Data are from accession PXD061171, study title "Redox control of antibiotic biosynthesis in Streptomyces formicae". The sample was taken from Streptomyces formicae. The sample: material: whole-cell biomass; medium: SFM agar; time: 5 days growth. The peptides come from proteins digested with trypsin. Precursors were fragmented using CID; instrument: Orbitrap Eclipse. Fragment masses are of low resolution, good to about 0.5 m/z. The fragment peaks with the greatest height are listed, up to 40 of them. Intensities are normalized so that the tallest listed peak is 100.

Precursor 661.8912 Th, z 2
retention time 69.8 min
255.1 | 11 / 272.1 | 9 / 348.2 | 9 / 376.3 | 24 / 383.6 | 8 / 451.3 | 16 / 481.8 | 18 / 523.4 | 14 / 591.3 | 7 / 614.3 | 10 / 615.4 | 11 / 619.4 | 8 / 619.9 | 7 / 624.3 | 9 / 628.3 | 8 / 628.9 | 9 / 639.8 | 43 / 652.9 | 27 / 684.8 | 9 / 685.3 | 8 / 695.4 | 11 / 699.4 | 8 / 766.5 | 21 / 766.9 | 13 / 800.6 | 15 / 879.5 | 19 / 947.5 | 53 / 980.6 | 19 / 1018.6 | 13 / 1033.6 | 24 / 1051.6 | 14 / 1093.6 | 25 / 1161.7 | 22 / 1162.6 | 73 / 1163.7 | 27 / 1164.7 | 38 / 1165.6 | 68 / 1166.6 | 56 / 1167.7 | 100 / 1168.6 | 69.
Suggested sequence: (tmtpro)-AFTAALTAPR
Estimated confidence: 0.99
Chemical formula: C54[13C]7H100N14[15N]2O16
Theoretical neutral mass: 1321.7679 Da
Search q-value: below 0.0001
Neutral mass: 1321.768 Da
Annotated peaks:
255.1 | 11 y2-NH3 / 272.1 | 9 y2 / 348.2 | 9 a1 / 376.3 | 24 b1 / 383.6 | 8 ? / 451.3 | 16 ? / 481.8 | 18 ? / 523.4 | 14 b2 / 591.3 | 7 ? / 614.3 | 10 ? / 615.4 | 11 ? / 619.4 | 8 ? / 619.9 | 7 ? / 624.3 | 9 b3 / 628.3 | 8 y6 / 628.9 | 9 ? / 639.8 | 43 ? / 652.9 | 27 parent-H2O(2+) / 684.8 | 9 ? / 685.3 | 8 ? / 695.4 | 11 b4 / 699.4 | 8 y7 / 766.5 | 21 b5 / 766.9 | 13 ? / 800.6 | 15 y8 / 879.5 | 19 b6 / 947.5 | 53 y9 / 980.6 | 19 b7 / 1018.6 | 13 ? / 1033.6 | 24 b8-H2O / 1051.6 | 14 b8 / 1093.6 | 25 ? / 1161.7 | 22 ? / 1162.6 | 73 ? / 1163.7 | 27 ? / 1164.7 | 38 ? / 1165.6 | 68 ? / 1166.6 | 56 ? / 1167.7 | 100 ? / 1168.6 | 69 ?.